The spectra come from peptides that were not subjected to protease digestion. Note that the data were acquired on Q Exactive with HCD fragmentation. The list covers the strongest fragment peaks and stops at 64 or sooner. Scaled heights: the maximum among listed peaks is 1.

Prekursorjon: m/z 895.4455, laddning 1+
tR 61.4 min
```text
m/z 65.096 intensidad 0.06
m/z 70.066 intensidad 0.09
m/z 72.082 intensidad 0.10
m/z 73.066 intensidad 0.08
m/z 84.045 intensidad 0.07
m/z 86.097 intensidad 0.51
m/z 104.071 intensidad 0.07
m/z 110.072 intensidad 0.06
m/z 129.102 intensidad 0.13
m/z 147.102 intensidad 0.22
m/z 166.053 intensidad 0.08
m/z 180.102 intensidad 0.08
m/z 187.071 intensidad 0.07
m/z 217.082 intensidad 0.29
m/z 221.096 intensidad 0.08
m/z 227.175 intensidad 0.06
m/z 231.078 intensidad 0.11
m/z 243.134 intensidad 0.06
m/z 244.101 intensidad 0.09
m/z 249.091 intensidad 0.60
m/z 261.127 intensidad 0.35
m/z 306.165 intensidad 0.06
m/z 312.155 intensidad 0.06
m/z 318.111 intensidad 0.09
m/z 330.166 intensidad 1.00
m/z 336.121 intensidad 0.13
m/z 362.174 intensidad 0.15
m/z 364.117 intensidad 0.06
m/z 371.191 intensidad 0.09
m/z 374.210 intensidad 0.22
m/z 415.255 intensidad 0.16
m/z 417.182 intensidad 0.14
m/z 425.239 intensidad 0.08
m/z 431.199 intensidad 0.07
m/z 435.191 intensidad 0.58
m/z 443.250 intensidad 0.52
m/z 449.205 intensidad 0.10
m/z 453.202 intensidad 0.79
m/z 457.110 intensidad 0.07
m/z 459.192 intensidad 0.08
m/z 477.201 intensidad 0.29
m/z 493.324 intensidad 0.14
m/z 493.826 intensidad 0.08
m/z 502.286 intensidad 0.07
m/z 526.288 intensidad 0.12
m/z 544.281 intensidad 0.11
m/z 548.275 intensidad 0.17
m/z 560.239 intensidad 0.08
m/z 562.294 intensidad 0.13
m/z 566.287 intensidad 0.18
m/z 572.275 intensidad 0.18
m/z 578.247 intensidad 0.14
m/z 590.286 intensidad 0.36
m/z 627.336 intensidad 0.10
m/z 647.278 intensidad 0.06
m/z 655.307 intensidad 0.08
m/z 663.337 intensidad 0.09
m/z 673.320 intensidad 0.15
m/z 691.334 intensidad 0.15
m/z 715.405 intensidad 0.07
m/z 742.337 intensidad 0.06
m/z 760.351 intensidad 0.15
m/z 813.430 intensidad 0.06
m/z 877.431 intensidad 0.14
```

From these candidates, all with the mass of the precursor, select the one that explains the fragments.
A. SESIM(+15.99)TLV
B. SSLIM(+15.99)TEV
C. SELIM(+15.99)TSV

Candidate C. Matched b and y ion counts: 1 for A, 1 for B and 8 for C.

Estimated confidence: 99%
Peaks accounted for: y3 at 306.165, y4 at 453.202, y5 at 566.287, b2 at 217.082, b3 at 330.166, b4 at 443.250, b5 at 590.286, b6 at 691.334, y4-H2O at 435.191, y5-CH4SO at 502.286, y5-H2O at 548.275, b4-H2O at 425.239, b5-CH4SO at 526.288, b5-H2O at 572.275, b6-CH4SO at 627.336, b6-H2O at 673.320, b7-H2O at 760.351, a4 at 415.255, a5 at 562.294, a6 at 663.337, p-H2O at 877.431, internal M(+15.99)T-CO at 221.096, internal LI at 227.175, internal M(+15.99)T-H2O at 231.078, internal EL at 243.134, internal M(+15.99)T at 249.091, internal IM(+15.99) at 261.127, internal M(+15.99)TS-H2O at 318.111, internal M(+15.99)TS at 336.121, internal IM(+15.99)T at 362.174, internal LIM(+15.99) at 374.210, internal IM(+15.99)TS at 449.205, V immonium at 72.082, E-H2O immonium at 84.045, L/I immonium at 86.097